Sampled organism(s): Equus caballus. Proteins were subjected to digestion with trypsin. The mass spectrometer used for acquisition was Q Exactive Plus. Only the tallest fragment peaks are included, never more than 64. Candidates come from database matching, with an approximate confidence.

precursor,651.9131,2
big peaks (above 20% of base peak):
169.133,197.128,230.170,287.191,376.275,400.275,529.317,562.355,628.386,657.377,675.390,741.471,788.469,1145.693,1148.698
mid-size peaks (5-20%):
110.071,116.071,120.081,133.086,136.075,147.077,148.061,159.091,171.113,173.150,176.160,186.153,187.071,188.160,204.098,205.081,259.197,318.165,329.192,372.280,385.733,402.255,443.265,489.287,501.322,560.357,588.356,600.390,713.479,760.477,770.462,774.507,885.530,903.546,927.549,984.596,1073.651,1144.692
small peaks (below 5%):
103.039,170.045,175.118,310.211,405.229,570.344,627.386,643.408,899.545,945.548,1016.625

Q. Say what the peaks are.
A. 376.28 [y1], 562.36 [y2], 774.51 [y4], 903.55 [y5], 1016.63 [y6], 287.19 [b1], 400.28 [b2], 529.32 [b3], 628.39 [b4], 741.47 [b5], 927.55 [b6], 885.53 [y5-18], 259.20 [a1], 372.28 [a2], 501.32 [a3], 600.39 [a4], 713.48 [a5], 159.09 [imm(W)], 230.17 [cleaved tag]

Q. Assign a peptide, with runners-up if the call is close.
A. [TMT6plex]-GLEVIWK[TMT6plex] 99%